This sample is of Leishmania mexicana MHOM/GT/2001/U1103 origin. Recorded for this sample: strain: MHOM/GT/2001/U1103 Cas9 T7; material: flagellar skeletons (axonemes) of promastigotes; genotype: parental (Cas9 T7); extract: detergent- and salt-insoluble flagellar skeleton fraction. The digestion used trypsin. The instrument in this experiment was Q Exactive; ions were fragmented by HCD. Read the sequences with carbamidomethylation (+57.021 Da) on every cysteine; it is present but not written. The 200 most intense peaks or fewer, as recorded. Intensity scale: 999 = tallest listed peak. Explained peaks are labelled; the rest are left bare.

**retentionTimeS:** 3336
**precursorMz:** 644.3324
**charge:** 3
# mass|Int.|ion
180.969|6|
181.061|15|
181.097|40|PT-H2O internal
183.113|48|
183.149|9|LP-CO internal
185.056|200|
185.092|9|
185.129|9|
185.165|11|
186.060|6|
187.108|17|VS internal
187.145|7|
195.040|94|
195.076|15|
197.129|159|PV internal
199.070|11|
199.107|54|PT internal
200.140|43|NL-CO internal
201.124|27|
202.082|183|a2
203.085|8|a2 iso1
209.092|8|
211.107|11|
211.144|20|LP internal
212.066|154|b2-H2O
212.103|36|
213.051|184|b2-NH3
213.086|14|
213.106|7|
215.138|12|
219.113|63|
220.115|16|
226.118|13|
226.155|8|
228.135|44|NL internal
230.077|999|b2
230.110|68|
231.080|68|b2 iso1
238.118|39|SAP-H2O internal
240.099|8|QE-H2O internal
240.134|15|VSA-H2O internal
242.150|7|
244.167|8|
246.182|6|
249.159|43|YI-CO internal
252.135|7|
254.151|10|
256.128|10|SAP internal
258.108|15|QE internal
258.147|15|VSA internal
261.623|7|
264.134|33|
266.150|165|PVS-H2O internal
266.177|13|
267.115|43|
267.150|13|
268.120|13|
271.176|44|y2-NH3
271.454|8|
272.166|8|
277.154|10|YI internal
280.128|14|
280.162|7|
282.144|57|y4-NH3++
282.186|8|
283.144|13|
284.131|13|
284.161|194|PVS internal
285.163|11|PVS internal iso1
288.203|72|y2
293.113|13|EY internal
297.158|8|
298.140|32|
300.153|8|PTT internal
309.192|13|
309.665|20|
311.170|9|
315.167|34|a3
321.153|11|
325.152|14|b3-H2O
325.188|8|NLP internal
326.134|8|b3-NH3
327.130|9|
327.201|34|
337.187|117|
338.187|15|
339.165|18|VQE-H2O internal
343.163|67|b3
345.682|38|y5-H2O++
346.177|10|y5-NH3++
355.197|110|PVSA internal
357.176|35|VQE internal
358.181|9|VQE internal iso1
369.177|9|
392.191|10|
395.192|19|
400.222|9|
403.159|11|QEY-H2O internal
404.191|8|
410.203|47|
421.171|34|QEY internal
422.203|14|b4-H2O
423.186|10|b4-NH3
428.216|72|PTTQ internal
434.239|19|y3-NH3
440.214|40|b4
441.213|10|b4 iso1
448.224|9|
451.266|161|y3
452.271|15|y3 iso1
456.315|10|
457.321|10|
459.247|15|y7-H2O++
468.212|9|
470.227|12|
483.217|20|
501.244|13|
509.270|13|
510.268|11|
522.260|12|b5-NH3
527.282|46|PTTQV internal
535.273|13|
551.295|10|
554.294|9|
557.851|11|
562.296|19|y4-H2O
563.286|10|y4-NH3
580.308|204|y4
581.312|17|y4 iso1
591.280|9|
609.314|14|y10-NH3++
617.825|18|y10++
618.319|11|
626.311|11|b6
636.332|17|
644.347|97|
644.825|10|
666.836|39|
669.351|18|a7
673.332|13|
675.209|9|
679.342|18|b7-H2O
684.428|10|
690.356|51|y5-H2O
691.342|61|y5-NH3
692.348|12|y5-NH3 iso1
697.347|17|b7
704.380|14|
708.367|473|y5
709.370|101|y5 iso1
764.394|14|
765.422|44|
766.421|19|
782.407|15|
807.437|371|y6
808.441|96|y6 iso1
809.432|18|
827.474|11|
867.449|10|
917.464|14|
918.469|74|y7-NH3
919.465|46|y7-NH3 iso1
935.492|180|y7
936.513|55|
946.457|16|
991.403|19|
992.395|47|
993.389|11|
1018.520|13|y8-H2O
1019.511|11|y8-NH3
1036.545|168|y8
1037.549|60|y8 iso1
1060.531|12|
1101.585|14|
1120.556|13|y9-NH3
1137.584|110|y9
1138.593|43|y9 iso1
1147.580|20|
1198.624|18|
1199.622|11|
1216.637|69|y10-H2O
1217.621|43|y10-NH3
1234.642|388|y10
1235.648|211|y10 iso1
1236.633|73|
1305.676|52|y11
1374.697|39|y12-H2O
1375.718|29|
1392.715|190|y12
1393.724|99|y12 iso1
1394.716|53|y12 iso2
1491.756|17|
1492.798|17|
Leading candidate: DNLPVSAPTTQVQEYIR (almost certain)
Elemental formula: C84H135N23O29 | Precursor error: -2.2 ppm | Explained intensity: 76% | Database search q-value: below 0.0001 | Protein: Flagellar attachment zone protein 1 conserved domain-containing protein (LMXM_21_1240, E9AVA8) | Taxon: Leishmania mexicana | Neutral mass: 1929.975 Da